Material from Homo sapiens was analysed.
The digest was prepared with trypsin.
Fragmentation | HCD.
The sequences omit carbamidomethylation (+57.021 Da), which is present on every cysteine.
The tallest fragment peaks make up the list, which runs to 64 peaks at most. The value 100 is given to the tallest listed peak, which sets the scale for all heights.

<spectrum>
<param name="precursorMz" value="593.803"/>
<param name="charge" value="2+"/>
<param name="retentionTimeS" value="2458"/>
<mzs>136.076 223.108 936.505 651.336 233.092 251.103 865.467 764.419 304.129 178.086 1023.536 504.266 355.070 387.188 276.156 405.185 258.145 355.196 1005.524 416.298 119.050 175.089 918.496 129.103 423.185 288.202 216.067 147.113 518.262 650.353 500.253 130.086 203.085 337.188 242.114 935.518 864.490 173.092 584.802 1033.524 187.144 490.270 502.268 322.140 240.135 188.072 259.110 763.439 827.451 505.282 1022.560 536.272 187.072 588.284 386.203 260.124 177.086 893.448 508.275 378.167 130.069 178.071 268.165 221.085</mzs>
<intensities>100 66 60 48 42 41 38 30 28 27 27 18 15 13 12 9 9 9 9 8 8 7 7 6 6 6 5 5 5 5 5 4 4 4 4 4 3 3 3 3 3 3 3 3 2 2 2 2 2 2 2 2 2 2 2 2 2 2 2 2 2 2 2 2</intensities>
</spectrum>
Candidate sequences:
- YSATLFVQ(deam)EK | 0.99
Mods: deamidation on Q8
Molecular formula: C55H83N11O18
Intensity explained: 79%
Backbone bonds with an ion: 8 of 9
Protein: Rabenosyn-5 (RBSN, Q9H1K0)
Position in protein: 360-369
Protein's organism: Homo sapiens
Precursor neutral mass: 1185.591 Da
Peak annotations:
129.103  y1-H2O
130.086  y1-NH3
136.076  Y immonium
147.113  y1
173.092  int AT
223.108  a2
233.092  b2-H2O
242.114  int SAT-H2O
251.103  b2
258.145  y2-H2O
260.124  int SAT
276.156  y2
304.129  b3-H2O
322.140  b3
387.188  y3-H2O
423.185  b4
504.266  y4
508.275  a5
518.262  b5-H2O
536.272  b5
584.802  precursor-H2O++
651.336  y5
764.419  y6
865.467  y7
893.448  b8-H2O
918.496  y8-H2O
936.505  y8
1005.524  y9-H2O
1023.536  y9